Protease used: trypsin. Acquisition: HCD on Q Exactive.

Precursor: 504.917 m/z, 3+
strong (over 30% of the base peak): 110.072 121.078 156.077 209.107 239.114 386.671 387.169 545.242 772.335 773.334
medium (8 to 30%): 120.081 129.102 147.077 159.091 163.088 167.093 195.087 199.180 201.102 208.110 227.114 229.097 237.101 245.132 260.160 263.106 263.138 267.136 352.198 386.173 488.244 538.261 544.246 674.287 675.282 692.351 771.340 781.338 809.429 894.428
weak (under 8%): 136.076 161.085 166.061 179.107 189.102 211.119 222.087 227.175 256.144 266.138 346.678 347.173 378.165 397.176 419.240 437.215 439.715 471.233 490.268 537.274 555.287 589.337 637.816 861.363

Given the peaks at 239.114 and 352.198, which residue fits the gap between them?
Gap: 113.084 | Match: leucine or isoleucine (L/I) | Residue mass: 113.084

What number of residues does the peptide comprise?
Length: 13 residues.

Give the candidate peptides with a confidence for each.
1. THLADPWHNTIAH: secure, 99%

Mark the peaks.
110.072 = Imm-H | 156.077 = y1+ | 159.091 = Imm-W | 211.119 = a2+ | 227.114 = y2+ | 239.114 = b2+ | 346.678 = y6++ | 352.198 = b3+ | 437.215 = HLAD internal | 439.715 = y7++ | 471.233 = y12+++ | 488.244 = y8++ | 537.274 = y5-H2O+ | 538.261 = b5+ | 555.287 = y5+ | 637.816 = y11++ | 692.351 = y6+